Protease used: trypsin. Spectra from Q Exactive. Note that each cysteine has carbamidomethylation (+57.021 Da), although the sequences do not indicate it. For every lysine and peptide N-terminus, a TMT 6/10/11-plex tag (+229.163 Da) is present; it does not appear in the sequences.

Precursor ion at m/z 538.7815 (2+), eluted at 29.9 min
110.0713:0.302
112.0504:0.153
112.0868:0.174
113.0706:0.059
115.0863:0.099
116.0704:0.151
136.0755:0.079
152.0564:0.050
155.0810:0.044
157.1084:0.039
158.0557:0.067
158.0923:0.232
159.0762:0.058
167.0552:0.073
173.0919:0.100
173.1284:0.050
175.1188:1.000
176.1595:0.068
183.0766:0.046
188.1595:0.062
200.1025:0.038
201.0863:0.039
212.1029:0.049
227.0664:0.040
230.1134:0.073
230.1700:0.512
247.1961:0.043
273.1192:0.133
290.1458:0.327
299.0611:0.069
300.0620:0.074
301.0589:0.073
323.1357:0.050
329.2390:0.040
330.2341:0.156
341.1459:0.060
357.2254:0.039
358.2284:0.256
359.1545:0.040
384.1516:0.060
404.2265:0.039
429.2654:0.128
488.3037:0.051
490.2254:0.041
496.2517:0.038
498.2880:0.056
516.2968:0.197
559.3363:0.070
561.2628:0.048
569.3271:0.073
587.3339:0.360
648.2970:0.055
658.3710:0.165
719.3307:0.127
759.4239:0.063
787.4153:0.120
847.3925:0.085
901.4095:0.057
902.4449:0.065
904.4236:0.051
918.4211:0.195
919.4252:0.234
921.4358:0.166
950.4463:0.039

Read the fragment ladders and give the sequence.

Precursor m/z = 538.7815, charge = 2+, neutral mass = 1075.548 Da.

y series, read from the C-terminus, starting from water plus a proton (19.018):
y1 175.1188: +156.1010 = R
y2 290.1458: +115.0270 = D
y4 490.2254: +200.0796 = possibly A + E
y5 561.2628: +71.0374 = A
y6 648.2970: +87.0342 = S
y7 719.3307: +71.0337 = A
MH+ minus the last y ion: 357.23 = Q with the terminal +229.16

The b ions, taken from the N-terminus, build up from a proton (1.007):
b1 358.2284: +357.2211 = Q with the terminal +229.16
b2 429.2654: +71.0370 = A
b3 516.2968: +87.0314 = S
b4 587.3339: +71.0371 = A
b5 658.3710: +71.0371 = A
b6 787.4153: +129.0443 = E
b7 902.4449: +115.0296 = D
Subtract the last b ion from the whole peptide (MH+, less water): 156.10 = R

This spectrum was matched to QASAAEDR, which has a computed mass of 1075.546 Da.

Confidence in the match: firm, 99%
Assigned peaks: 112.09 R-NH3 immonium; 157.11 y1-H2O; 158.09 y1-NH3; 159.08 AS internal; 173.09 AE-CO internal; 175.12 y1; 183.08 AE-H2O internal; 201.09 AE internal; 212.10 ASA-H2O internal; 230.11 ASA internal; 230.17 cleaved tag; 273.12 y2-NH3; 290.15 y2; 330.23 a1; 358.23 b1; 359.15 SAAE internal; 429.27 b2; 488.30 a3; 490.23 y4; 498.29 b3-H2O; 516.30 b3; 559.34 a4; 561.26 y5; 569.33 b4-H2O; 587.33 b4; 648.30 y6; 658.37 b5; 719.33 y7; 759.42 a6; 787.42 b6; 902.44 b7